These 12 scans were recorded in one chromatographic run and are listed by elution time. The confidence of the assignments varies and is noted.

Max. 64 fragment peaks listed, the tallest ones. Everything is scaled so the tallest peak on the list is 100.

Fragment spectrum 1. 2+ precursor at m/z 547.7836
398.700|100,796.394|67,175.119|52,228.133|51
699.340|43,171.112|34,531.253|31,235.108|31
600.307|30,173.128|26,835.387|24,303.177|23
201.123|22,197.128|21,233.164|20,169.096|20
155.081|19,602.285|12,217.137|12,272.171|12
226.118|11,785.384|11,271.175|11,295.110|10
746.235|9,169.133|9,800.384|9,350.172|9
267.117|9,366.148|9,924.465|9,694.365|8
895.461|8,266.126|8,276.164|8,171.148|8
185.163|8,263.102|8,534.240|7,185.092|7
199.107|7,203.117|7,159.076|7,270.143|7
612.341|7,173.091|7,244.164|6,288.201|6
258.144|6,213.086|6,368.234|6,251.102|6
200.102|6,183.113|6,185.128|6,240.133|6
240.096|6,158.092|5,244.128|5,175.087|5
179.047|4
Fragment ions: 175.12 = y1, 531.25 = y5, 602.29 = y6, 699.34 = y7, 350.17 = y7++, 796.39 = y8, 398.70 = y8++, 171.11 = b2, 228.13 = b3, 158.09 = y1-NH3, 155.08 = PG internal, 169.10 = AP internal, 226.12 = GAP internal
Peptide: GLGAPPAPGSDR (confidence 98%)
Error: +0.9 ppm | Bonds covered: 7 of 11

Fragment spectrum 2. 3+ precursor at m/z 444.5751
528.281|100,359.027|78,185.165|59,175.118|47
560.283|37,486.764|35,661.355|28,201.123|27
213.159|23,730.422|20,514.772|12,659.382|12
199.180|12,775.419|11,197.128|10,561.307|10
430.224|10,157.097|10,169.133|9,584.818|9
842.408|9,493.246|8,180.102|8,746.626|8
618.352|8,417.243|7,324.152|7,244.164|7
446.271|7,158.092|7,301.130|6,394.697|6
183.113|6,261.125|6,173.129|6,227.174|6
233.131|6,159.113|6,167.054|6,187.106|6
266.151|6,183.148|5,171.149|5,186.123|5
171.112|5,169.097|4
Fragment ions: 175.12 = y1, 266.15 = y4++, 394.70 = y6++, 430.22 = y7++, 486.76 = y8++, 560.28 = y9++, 213.16 = b2, 158.09 = y1-NH3, 842.41 = y7-NH3, 528.28 = y9-CH4SO++, 185.17 = a2
Peptide: VIM(+15.99)LAQEEARR (confidence 90%)
Error: +0.6 ppm | Bonds covered: 6 of 10

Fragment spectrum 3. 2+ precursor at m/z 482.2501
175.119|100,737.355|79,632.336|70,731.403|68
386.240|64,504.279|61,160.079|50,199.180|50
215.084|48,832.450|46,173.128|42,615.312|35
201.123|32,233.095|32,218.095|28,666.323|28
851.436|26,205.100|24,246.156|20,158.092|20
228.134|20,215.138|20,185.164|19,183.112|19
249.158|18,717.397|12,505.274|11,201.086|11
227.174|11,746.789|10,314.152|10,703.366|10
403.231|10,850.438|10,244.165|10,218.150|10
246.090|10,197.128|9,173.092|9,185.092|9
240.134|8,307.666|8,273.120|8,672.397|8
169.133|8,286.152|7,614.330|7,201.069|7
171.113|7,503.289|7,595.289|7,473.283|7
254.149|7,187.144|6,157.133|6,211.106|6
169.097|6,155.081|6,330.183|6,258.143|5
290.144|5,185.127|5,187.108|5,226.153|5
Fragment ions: 175.12 = y1, 290.14 = y2, 403.23 = y3, 504.28 = y4, 632.34 = y5, 731.40 = y6, 832.45 = y7, 233.10 = b2, 158.09 = y1-NH3, 273.12 = y2-NH3, 614.33 = y5-H2O, 615.31 = y5-NH3, 307.67 = y5-H2O++, 215.08 = b2-H2O, 314.15 = b3-H2O, 205.10 = a2, 173.13 = TV-CO internal, 183.11 = TV-H2O internal, 187.14 = TL-CO internal, 197.13 = TL-H2O internal, 201.12 = TV internal, 215.14 = TL internal, 228.13 = VQ internal
Peptide: MTVQTLDR (confidence 99%)
Error: +0.1 ppm | Bonds covered: 7 of 7

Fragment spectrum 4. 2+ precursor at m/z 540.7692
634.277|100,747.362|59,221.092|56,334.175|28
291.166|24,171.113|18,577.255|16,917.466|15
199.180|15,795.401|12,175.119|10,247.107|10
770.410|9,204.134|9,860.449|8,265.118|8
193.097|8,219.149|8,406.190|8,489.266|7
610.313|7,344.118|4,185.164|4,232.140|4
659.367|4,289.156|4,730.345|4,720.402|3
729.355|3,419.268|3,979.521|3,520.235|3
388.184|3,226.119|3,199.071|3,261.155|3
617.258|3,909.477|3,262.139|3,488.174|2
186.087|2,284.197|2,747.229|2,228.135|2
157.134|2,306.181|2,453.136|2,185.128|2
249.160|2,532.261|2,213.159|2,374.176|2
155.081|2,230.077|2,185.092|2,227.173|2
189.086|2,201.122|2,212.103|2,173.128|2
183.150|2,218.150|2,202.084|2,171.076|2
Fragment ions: 204.13 = y2, 291.17 = y3, 406.19 = y4, 520.24 = y5, 577.26 = y6, 634.28 = y7, 747.36 = y8, 860.45 = y9, 917.47 = y10, 221.09 = b2, 334.18 = b3, 388.18 = y4-H2O, 729.36 = y8-H2O, 193.10 = a2, 306.18 = a3, 171.11 = GL internal, 199.18 = LL-CO internal, 227.17 = LL internal, 228.14 = LGG internal, 230.08 = ND internal, 284.20 = GLL internal, 344.12 = GGND internal
Peptide: YGLLGGNDSGK (confidence 99%)
Error: -0.8 ppm | Bonds covered: 9 of 10

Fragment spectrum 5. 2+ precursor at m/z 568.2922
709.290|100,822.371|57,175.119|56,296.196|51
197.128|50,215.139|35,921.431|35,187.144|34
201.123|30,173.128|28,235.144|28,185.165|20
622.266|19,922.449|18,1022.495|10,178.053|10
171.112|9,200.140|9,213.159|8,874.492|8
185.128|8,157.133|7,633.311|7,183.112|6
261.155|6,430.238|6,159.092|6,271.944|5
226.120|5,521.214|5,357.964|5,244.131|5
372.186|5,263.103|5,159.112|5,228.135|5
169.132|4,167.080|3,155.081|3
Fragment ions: 175.12 = y1, 521.21 = y4, 622.27 = y5, 709.29 = y6, 822.37 = y7, 921.43 = y8, 1022.50 = y9, 215.14 = b2, 197.13 = b2-H2O, 296.20 = b3-H2O, 187.14 = a2, 173.13 = TV-CO internal, 183.11 = TV-H2O internal, 185.17 = VL-CO internal, 201.12 = TV internal, 213.16 = VL internal
Peptide: LTVLSTAC(+57.02)DR (confidence 99%)
Error: -0.4 ppm | Bonds covered: 7 of 9

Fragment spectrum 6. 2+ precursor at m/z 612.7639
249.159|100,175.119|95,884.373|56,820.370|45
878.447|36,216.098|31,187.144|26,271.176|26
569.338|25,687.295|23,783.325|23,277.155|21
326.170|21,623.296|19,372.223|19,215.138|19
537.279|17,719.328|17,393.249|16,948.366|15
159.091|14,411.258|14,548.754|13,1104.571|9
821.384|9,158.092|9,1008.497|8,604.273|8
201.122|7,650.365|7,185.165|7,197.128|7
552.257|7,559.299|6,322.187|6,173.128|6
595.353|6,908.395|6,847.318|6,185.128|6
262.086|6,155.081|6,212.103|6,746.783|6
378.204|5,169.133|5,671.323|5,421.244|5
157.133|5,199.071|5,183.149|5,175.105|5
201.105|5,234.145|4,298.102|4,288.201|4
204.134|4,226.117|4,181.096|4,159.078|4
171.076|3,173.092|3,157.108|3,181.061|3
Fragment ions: 175.12 = y1, 322.19 = y2, 687.30 = y5, 847.32 = y6, 948.37 = y7, 277.16 = b2, 378.20 = b3, 157.11 = y1-H2O, 158.09 = y1-NH3, 552.26 = y4-CH4SO, 623.30 = y5-CH4SO, 783.33 = y6-CH4SO, 884.37 = y7-CH4SO, 249.16 = a2
Peptide: YLTC(+57.02)AM(+15.99)M(+15.99)FR (confidence 60%) / something else (confidence 40%)

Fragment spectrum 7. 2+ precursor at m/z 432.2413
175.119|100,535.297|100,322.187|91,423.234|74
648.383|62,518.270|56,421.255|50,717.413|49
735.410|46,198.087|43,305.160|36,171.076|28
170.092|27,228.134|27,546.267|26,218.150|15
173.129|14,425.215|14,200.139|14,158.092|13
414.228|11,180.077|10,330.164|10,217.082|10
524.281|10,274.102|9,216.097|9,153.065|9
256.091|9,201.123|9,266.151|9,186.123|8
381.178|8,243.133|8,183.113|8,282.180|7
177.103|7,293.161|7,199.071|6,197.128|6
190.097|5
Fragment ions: 175.12 = y1, 322.19 = y2, 421.26 = y3, 535.30 = y4, 648.38 = y5, 735.41 = y6, 216.10 = b2, 158.09 = y1-NH3, 305.16 = y2-NH3, 518.27 = y4-NH3, 198.09 = b2-H2O, 199.07 = b2-NH3, 425.22 = b4-H2O, 524.28 = b5-H2O, 423.23 = precursor-H2O++, 173.13 = SL-CO internal, 183.11 = SL-H2O internal, 200.14 = LN-CO internal, 201.12 = SL internal, 228.13 = LN internal
Peptide: QSLNVFR (confidence 98%)
Error: +2.3 ppm | Bonds covered: 6 of 6

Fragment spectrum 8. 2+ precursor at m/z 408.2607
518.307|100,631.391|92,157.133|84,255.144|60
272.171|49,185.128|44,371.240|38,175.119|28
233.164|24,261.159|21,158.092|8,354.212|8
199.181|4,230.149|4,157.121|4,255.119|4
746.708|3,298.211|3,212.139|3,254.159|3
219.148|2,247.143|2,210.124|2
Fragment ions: 175.12 = y1, 272.17 = y2, 371.24 = y3, 518.31 = y4, 631.39 = y5, 185.13 = b2, 298.21 = b3, 158.09 = y1-NH3, 254.16 = y2-H2O, 255.14 = y2-NH3, 354.21 = y3-NH3, 157.13 = a2, 219.15 = FV-CO internal, 233.16 = LF-CO internal, 247.14 = FV internal, 261.16 = LF internal
Peptide: ALLFVPR (confidence 75%) / AILFVPR (confidence 15%)

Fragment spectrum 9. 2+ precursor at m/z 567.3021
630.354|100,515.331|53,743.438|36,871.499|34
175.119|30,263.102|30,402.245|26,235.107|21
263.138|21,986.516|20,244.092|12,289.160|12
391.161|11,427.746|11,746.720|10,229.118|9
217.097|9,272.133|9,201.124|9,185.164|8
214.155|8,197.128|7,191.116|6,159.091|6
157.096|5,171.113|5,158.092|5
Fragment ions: no ion series assigned
Peptide: no reliable match

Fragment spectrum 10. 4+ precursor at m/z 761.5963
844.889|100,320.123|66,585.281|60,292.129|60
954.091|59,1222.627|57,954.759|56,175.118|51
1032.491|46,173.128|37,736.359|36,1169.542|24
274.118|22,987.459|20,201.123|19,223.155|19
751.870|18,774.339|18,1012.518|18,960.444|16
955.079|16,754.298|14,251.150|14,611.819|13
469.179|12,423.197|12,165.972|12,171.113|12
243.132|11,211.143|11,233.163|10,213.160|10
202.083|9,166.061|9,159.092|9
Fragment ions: no ion series assigned
Peptide: none found

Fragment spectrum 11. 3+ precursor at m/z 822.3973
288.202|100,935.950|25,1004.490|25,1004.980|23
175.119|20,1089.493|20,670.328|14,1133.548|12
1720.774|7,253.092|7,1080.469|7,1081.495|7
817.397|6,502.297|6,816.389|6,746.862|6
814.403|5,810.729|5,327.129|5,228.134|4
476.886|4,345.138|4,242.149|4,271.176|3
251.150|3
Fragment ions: no ion series assigned
Peptide: no reliable match

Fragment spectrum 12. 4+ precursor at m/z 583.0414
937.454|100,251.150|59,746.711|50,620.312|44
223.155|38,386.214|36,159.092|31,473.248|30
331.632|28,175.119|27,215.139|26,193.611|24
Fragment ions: 175.12 = y1, 386.21 = y3, 193.61 = y3++, 473.25 = y4, 620.31 = y5, 937.45 = y8, 251.15 = b2, 223.16 = a2
Peptide: HLYSLEANDVIHSMVFSPNR (confidence 90%)
Error: +1.9 ppm | Bonds covered: 6 of 19

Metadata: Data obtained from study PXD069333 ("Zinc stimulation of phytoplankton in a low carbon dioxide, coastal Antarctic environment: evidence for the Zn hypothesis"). Shipboard incubation experiments with natural coastal Antarctic phytoplankton communities tested whether zinc, iron and vitamin B12 limit growth. Seawater was amended with iron, zinc, B12, combinations, or the iron chelator desferrioxamine B, and the biomass was analysed by metaproteomics to detect zinc and iron stress proteins. Enzyme used for proteolysis: trypsin. Measured on Orbitrap Fusion.